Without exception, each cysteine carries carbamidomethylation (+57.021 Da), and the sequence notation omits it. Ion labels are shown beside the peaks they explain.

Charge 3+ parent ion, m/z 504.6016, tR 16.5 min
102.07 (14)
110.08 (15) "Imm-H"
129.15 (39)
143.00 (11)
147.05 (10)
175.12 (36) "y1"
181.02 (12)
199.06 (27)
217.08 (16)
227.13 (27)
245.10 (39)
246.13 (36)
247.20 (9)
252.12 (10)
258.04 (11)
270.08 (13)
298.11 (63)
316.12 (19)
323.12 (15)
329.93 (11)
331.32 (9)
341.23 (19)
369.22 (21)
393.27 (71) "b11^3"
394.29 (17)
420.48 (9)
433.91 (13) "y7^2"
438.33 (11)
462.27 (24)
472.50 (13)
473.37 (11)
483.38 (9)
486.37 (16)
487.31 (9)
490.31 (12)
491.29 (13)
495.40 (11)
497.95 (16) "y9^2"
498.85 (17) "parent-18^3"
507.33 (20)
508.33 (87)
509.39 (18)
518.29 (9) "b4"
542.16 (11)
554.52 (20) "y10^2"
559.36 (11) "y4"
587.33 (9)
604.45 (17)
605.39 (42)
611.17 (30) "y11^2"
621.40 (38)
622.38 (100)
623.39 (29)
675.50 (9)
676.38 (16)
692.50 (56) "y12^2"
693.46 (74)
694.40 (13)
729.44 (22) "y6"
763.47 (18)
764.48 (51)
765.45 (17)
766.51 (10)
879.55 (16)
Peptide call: KYILGAHGLSHCR
Posterior probability: 99%
Molecular formula: C66H106N22O17S | Bonds covered: 9 of 12 | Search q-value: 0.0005 | Species: Toxoplasma gondii | Order taken from the database: G5-A6, G8-L9, S10-H11

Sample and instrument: The sample material stems from Toxoplasma gondii. Protein digestion was performed with trypsin. Data acquired on Orbitrap Eclipse. Low-resolution MS/MS; allow 0.5 m/z on fragment masses.